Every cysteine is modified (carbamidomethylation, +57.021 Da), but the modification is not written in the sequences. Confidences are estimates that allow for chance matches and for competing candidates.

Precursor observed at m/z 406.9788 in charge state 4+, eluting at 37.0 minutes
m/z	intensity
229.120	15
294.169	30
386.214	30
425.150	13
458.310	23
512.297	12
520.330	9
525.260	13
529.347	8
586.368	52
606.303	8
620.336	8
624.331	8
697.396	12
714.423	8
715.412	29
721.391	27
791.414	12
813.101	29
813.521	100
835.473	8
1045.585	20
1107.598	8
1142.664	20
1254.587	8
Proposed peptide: RTQPPPNLPVGPSHK, fairly confident
Modifications: none
Error: +1.0 ppm
Neutral mass: 1623.886 Da
Fragment assignments:
b3 386.21
y12++ 620.34
y7 721.39
b7 791.41
y10 1045.59

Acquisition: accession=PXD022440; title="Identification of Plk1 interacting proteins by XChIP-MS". Sample species: Xenopus laevis. Conditions of this sample: material: chromatin immunoprecipitate from sperm nuclei replicated in egg extract; extract: formaldehyde cross-linked chromatin immunoprecipitation, in-gel tryptic digest. The digestion used trypsin. For these measurements the instrument was TripleTOF 4600.